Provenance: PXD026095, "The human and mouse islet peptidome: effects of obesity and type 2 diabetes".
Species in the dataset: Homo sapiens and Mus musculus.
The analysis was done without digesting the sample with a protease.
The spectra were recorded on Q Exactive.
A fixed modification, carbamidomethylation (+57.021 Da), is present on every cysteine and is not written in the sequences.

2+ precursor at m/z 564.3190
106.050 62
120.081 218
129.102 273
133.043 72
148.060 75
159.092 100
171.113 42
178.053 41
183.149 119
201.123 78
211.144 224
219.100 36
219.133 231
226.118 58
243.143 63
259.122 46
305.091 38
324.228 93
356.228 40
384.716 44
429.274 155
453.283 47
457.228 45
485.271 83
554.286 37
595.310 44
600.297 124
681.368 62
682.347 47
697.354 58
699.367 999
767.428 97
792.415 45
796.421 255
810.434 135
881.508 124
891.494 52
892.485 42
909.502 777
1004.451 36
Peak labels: 106.050 y1 | 219.133 y2 | 429.274 y4 | 243.143 b2 | 356.228 b3 | 485.271 b4 | 600.297 b5 | 699.367 b6 | 796.421 b7 | 909.502 b8 | 201.123 y2-18 | 226.118 b2-17 | 682.347 b6-17 | 891.494 b8-18 | 892.485 b8-17 | 881.508 a8 | 183.149 int PL-28 | 211.144 int PL | 324.228 int PLL | 457.228 int LEDV
Peptide call: NKLEDVPLLS
Certainty: 99%
Competing matches: none found
Mods: none
Chemical formula: C50H86N12O17
Calculated mass: 1126.6234 Da
Mass error: +0.1 ppm
Bonds covered: 8 of 9
Species: Mus musculus
Precursor neutral mass: 1126.623 Da